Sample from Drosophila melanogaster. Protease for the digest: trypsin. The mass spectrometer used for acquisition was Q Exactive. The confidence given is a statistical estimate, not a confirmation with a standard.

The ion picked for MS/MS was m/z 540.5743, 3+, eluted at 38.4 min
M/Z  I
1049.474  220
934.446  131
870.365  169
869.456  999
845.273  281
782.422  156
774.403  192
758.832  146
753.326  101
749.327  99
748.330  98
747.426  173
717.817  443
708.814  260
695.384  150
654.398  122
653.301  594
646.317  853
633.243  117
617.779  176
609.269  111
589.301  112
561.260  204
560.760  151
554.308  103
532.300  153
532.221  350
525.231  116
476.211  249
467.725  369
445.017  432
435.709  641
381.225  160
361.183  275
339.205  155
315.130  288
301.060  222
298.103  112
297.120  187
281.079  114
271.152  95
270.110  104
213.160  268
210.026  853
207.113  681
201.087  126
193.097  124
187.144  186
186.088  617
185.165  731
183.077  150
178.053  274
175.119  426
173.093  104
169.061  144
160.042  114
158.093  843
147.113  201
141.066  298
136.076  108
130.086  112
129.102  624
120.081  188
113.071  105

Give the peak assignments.
646.317: y6, 158.093: a2, 186.088: b2, 653.301: y12^2+, 717.817: y13^2+, 175.119: y1, 467.725: y8^2+, 315.130: b3, 361.183: y3, 708.814: y13-H2O^2+, 476.211: y4, 1049.474: y9, 561.260: y10^2+ iso1, 774.403: y7, 297.120: b3-H2O, 617.779: y11^2+, 560.760: y10^2+, 169.061: b2-NH3, 934.446: y8, 525.231: y9^2+, 298.103: b3-NH3, 589.301: y5, 609.269: y11-NH3^2+, 753.326: y14^2+

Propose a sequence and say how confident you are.
1. NAEANADC[Carbamidomethyl]KGLDADR, probability 0.99

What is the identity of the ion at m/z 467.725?
m/z 467.725 is identified as y8^2+, representing the last 8 residues (CKGLDADR), charge 2+.

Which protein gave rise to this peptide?
Large ribosomal subunit protein uL22 (RpL17, Q9W3W8), residues 97 to 111.

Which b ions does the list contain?
b2 and b3.